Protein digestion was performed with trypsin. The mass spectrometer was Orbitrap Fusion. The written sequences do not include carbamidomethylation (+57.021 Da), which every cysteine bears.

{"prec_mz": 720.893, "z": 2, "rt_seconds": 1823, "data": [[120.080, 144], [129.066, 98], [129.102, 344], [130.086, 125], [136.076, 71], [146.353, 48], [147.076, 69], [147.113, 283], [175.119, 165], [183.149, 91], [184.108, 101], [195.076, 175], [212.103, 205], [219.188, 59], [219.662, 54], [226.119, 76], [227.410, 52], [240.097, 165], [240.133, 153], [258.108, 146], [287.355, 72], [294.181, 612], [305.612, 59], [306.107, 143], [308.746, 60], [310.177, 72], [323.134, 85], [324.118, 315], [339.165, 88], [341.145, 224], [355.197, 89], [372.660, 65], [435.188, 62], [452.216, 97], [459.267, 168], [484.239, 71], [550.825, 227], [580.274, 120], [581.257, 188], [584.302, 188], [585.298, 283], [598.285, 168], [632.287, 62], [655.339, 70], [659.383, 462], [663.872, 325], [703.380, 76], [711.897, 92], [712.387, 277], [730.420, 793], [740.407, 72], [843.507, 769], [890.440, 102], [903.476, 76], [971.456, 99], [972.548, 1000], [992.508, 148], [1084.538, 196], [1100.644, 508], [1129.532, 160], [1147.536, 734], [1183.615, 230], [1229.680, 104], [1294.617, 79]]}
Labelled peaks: {"y1+ +R": 175.119, "y4+ +ANV": 459.267, "y6+ +TV": 659.383, "y7+ +A": 730.420, "y8+ +L": 843.507, "y9+ +E": 972.548, "y10+ +K": 1100.644, "y10++": 550.825, "y11+ +E": 1229.680, "y12++ +P": 663.872, "b2+ +NP": 212.103, "b3+ +E": 341.145, "b5+ +KE": 598.285, "b11++": 584.302, "b2-NH3+": 195.076, "b3-H2O+": 323.134, "b3-NH3+": 324.118, "b4-NH3+": 452.216, "b5-H2O+": 580.274, "b5-NH3+": 581.257, "a2+": 184.108, "precursor-NH3++": 712.387, "PEK internal": 355.197, "PEKE internal": 484.239}
Best hit: NPEKELATVANVR (very high, 99%)
Formula: C61H105N19O21
Calculated mass: 1439.7732 Da
Intensity explained: 55%
Bond coverage: 10 of 12
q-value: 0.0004